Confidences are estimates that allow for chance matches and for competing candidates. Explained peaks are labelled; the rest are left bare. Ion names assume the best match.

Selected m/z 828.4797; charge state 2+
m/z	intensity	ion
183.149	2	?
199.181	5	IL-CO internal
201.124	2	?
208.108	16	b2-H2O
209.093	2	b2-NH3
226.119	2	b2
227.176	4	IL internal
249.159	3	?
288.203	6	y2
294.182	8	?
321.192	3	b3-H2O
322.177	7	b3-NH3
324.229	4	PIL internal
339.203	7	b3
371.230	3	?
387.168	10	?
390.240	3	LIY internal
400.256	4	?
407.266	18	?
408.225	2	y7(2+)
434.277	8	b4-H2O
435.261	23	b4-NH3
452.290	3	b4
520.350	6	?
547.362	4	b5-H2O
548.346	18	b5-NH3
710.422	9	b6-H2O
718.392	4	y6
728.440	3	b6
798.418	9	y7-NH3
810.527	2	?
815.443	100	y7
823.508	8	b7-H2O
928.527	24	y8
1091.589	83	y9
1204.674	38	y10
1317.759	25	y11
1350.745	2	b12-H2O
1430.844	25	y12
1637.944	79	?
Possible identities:
  QPILIYIPPFGELR [99%]
Molecular formula: C81H126N18O19
Matched intensity: 76%
Bond coverage: 8 of 13
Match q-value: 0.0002
Taxon: Saccharomyces cerevisiae
Observed mass: 1654.945 Da
Order not shown by the fragments: Q1-P2, P9-E12, L13-R14

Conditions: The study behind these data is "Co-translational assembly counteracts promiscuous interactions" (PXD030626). Source organism: Saccharomyces cerevisiae. Recorded for this sample: material: affinity pull-down eluate. Proteolysis was carried out with trypsin. What were the spectra measured on? Orbitrap Fusion Lumos. Fragment peaks have been charge-reduced to 1+ wherever their charge could be determined.